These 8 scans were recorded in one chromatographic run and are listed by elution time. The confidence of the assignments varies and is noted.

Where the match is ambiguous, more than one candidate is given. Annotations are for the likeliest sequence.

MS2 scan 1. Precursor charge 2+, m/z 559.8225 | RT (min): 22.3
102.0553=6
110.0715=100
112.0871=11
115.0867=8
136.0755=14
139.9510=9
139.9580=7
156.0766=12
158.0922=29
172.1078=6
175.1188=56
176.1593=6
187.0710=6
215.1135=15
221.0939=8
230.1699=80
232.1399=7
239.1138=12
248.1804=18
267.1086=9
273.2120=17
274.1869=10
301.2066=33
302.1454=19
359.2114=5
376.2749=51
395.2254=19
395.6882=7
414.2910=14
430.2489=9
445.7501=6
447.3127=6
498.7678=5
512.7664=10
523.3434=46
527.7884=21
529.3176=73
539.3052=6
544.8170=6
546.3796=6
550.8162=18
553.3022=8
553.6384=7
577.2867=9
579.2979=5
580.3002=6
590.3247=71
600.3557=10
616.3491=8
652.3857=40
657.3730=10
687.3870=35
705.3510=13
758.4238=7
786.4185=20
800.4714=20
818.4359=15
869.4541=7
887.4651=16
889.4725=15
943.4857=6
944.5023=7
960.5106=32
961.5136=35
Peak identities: 112.0871: imm R-NH3, 158.0922: y1-NH3, 175.1188: y1, 215.1135: y2-NH3, 230.1699: tag ion, 232.1399: y2, 273.2120: a1, 301.2066: b1, 302.1454: y3-NH3, 414.2910: b2, 529.3176: b3, 550.8162: precursor-H2O²⁺, 590.3247: y6, 616.3491: b4, 687.3870: b5, 705.3510: y7, 800.4714: b6, 818.4359: y8
Call: (+229.16)-AIDSALSGR (firm, 99%)
Mass error: +0.9 ppm; Residues the ladder does not order: none

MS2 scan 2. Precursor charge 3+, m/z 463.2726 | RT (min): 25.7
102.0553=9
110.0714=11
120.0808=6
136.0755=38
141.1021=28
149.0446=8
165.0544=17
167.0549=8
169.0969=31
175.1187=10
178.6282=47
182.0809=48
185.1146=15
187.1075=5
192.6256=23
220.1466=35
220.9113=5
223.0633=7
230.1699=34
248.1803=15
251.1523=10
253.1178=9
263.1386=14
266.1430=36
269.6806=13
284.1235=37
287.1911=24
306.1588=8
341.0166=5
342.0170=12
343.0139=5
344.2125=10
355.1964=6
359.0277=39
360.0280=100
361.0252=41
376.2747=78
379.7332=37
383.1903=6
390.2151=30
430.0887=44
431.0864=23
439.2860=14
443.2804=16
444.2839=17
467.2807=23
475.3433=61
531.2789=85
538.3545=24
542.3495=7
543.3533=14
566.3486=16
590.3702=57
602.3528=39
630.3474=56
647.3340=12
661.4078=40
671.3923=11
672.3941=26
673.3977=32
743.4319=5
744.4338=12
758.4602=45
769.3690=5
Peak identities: 230.1699: tag ion, 284.1235: internal PAD, 287.1911: b1, 376.2747: y1, 379.7332: y5²⁺, 383.1903: internal VPAD, 467.2807: b3-CH4SO, 475.3433: y2, 531.2789: b3, 566.3486: b4-CH4SO, 590.3702: y3, 602.3528: a4, 630.3474: b4, 661.4078: y4, 758.4602: y5
Call: (+229.16)-GPM(+15.99)VPADVK(+229.16) (firm, 99%)
Mass error: +0.9 ppm; Residues the ladder does not order: P2-M3

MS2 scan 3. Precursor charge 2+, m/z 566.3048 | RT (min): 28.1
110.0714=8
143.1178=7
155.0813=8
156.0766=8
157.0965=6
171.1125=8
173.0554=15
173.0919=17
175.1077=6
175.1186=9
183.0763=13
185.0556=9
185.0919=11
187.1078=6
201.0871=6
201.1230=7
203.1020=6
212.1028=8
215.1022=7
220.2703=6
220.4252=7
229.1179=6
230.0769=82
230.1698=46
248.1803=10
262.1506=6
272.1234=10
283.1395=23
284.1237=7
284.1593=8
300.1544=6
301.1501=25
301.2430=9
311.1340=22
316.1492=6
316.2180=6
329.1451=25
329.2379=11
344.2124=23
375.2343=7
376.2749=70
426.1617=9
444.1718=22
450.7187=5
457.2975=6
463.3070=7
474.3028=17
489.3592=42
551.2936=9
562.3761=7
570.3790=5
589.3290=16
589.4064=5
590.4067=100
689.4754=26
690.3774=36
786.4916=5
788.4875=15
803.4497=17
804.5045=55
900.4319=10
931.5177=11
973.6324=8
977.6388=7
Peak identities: 173.0919: a2, 175.1186: y1, 183.0763: b2-H2O, 201.0871: b2, 262.1506: y2, 301.1501: a4, 311.1340: b4-H2O, 329.1451: b4, 375.2343: y3, 474.3028: y4, 589.3290: y5, 690.3774: y6, 931.5177: y9
Call: EAGALTDVLSR (firm, 99%)
Mass error: +1.7 ppm; Residues the ladder does not order: E1-A2, G3-A4

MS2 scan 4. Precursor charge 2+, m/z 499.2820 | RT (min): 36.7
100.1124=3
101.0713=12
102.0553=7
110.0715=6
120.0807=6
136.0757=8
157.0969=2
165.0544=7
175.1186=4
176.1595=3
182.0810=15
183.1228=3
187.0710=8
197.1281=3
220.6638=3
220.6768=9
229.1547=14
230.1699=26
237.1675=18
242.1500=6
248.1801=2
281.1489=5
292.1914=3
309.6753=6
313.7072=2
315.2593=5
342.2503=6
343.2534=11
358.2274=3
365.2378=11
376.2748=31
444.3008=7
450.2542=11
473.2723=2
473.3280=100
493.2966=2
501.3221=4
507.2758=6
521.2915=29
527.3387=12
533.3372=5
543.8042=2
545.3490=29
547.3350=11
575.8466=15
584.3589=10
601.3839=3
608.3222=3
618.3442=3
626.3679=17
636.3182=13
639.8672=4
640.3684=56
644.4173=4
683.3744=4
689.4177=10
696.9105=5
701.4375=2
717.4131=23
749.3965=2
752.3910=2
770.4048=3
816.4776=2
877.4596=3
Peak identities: 136.0757: imm Y, 182.0810: y1, 230.1699: tag ion, 281.1489: y2, 358.2274: b2, 493.2966: a3, 521.2915: b3, 618.3442: b4, 689.4177: a5, 717.4131: b5, 816.4776: b6
Call: (+229.16)-AGYPVVY (tentative, 55%)

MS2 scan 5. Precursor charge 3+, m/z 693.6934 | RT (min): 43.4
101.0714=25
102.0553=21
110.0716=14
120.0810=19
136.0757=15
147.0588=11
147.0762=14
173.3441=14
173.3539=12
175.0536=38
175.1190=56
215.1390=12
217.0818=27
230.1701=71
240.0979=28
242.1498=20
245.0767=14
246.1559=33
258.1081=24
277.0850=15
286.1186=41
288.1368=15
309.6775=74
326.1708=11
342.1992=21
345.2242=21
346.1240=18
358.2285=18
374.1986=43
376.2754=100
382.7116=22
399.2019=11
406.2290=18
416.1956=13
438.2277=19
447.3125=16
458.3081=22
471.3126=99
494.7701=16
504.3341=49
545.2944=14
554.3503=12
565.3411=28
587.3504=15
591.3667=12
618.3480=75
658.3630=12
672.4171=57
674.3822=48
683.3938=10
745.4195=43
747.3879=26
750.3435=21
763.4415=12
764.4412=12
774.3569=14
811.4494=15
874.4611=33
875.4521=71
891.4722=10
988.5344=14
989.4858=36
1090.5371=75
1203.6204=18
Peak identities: 101.0714: imm Q, 102.0553: imm E, 175.1190: y1, 230.1701: tag ion, 246.1559: y2, 342.1992: internal ELV, 345.2242: y3, 346.1240: internal TDE, 358.2285: b2, 458.3081: y4, 471.3126: b3, 554.3503: b4-CH4SO, 587.3504: y5, 618.3480: b4, 674.3822: y6, 683.3938: b5-CH4SO, 745.4195: y7, 747.3879: b5, 811.4494: b6-CH4SO, 874.4611: y8, 875.4521: b6, 988.5344: b7, 989.4858: y9, 1090.5371: y10, 1203.6204: y11
Call: (+229.16)-GAIM(+15.99)EQITDEASELVAR with an M+1 precursor (firm, 99%)
Residues the ladder does not order: G1-A2

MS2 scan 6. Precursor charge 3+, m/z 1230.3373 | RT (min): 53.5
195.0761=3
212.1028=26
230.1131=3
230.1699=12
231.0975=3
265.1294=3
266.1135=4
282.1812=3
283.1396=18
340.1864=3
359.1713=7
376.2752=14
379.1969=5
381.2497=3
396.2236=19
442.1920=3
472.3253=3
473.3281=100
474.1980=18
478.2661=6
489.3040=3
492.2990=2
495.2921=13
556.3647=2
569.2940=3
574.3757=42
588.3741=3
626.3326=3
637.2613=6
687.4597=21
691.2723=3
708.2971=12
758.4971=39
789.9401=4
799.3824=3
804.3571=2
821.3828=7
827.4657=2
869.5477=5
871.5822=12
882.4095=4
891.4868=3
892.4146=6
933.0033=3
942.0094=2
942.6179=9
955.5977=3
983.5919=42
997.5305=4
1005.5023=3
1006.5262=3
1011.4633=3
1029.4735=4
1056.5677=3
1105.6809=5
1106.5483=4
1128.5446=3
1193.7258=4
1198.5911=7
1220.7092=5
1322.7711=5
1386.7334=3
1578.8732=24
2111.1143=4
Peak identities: 195.0761: b2-NH3, 212.1028: b2, 230.1131: internal TQ, 230.1699: tag ion, 231.0975: internal ET, 265.1294: b3-H2O, 266.1135: b3-NH3, 282.1812: internal PAL, 283.1396: b3, 340.1864: internal PIE, 359.1713: internal PNF, 376.2752: y1, 379.1969: b4-NH3, 381.2497: internal PALV, 396.2236: b4, 473.3281: y2, 474.1980: internal PNFD, 478.2661: b5-NH3, 489.3040: internal MK(+229.16), 492.2990: b7²⁺, 495.2921: b5, 556.3647: y3-H2O, 569.2940: internal PIETQ, 574.3757: y3, 588.3741: internal VMK(+229.16), 626.3326: b6, 637.2613: internal PNFDY, 687.4597: y4, 708.2971: internal PNFDYA, 758.4971: y5, 789.9401: y12²⁺, 869.5477: internal PALVMK(+229.16), 871.5822: y6, 891.4868: b14²⁺, 933.0033: b15-H2O²⁺, 942.0094: b15²⁺, 942.6179: y7, 955.5977: a7, 983.5919: b7, 997.5305: b16-H2O²⁺, 1006.5262: b16²⁺, 1105.6809: y8, 1193.7258: b9, 1220.7092: y9, 1322.7711: b10, 1578.8732: y12, 2111.1143: b17
Call: NPALVMK(+229.16)PIETQTETEVPNFDYAIALTPK(+229.16) (firm, 99%)
Mass error: +1.7 ppm; Residues the ladder does not order: N1-P2, P8-I9, T11-E14, P18-F20

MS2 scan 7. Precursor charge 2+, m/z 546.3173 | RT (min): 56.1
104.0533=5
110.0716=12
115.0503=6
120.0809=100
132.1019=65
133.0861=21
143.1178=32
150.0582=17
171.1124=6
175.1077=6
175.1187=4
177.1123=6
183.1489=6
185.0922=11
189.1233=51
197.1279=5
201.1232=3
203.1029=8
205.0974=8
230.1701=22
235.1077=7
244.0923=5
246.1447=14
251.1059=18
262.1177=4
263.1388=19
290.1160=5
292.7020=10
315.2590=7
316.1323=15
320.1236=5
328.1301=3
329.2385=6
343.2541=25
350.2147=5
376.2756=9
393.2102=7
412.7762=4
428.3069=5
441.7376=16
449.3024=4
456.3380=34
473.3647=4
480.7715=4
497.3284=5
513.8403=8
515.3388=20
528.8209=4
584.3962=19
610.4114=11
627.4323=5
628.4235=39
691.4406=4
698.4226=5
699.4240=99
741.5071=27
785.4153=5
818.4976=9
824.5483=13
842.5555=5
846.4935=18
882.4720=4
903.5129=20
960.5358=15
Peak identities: 115.0503: internal GG, 120.0809: imm F, 132.1019: y1, 171.1124: y2-H2O, 189.1233: y2, 205.0974: internal FG, 230.1701: tag ion, 244.0923: internal QD, 246.1447: y3, 262.1177: internal FGG, 315.2590: a1, 320.1236: internal DFG, 343.2541: b1, 393.2102: y4, 456.3380: b2, 584.3962: b3, 699.4240: b4, 818.4976: a5, 846.4935: b5, 903.5129: b6, 960.5358: b7
Call: (+229.16)-ILQDFGGL (firm, 99%)
Mass error: -2.3 ppm; Residues the ladder does not order: none

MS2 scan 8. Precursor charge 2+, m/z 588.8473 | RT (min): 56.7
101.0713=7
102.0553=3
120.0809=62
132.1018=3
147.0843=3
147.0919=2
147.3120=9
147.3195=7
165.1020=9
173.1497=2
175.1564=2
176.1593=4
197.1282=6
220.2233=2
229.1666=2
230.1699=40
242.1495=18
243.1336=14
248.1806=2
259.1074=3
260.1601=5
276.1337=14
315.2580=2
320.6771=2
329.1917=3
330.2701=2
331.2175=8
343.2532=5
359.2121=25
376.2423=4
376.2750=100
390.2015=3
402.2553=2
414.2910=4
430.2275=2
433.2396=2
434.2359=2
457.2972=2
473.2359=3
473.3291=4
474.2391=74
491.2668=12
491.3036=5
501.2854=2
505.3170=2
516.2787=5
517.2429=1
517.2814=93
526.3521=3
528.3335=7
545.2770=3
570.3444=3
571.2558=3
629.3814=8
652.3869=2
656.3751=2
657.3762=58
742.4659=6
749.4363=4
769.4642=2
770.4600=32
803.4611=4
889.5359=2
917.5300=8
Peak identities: 101.0713: imm Q, 102.0553: imm E, 120.0809: imm F, 132.1018: y1, 230.1699: tag ion, 242.1495: y2-H2O, 243.1336: y2-NH3, 260.1601: y2, 315.2580: a1, 343.2532: b1, 390.2015: y3-NH3, 414.2910: b2, 528.3335: b3, 629.3814: a4, 657.3762: b4, 742.4659: a5, 770.4600: b5, 889.5359: a6, 917.5300: b6
Call: (+229.16)-IANEIFQL (firm, 99%)
Mass error: +4.0 ppm; Residues the ladder does not order: none

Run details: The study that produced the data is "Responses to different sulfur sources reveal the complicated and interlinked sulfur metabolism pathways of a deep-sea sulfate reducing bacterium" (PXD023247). The sample originates from Oceanidesulfovibrio marinus. Experimental condition: run type: fraction series; strain: CS1; material: cells. Proteolysis was carried out with trypsin. The measurements used Q Exactive Plus as the mass spectrometer and HCD for fragmentation.